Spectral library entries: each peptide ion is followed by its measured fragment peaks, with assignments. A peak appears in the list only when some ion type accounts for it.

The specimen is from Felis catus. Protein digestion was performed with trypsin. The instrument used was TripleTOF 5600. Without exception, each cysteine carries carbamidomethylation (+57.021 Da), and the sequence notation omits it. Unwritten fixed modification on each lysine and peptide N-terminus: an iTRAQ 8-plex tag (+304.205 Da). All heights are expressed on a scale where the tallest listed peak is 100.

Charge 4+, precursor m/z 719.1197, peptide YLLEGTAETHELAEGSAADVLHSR
110.073 100 imm H
136.077 45 imm Y
175.116 45 y1
251.150 46 internal-LH
258.111 21 internal-AEG
262.153 42 y2
267.108 36 internal-HE
382.190 39 y3-17
399.207 78 y3
440.284 58 a1
468.267 86 b1
495.268 22 y4-17
512.299 67 y4
553.362 24 a2
581.356 97 b2
611.360 69 y5
665.332 28 y19^3+
694.441 77 b3
710.379 36 b10^2+
726.377 60 y6
774.907 45 b11^2+
797.430 27 y7
823.485 42 b4
880.510 27 b5
981.561 27 b6
1052.610 25 b7
1181.656 37 b8
1212.593 33 y12
1264.677 42 b9-18
ID confidence: 0.99

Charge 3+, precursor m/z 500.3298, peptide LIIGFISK
390.301 26 a1
418.304 100 b1
451.316 54 y1
531.386 67 b2
538.353 59 y2
644.460 13 b3
651.433 15 y3
701.480 34 b4
848.558 24 b5
ID confidence: 0.99

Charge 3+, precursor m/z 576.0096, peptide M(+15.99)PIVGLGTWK
159.092 55 imm W
160.093 13 imm W M+1
305.209 16 tag ion
451.319 100 y1
452.251 19 b1
549.289 11 b2
634.398 34 a3
637.390 43 y2
662.380 33 b3
761.434 11 b4
777.463 13 y4-18
795.453 25 y4
818.466 17 b5
931.562 10 b6
947.564 11 y6-18
1046.636 12 y7-18
ID confidence: 0.99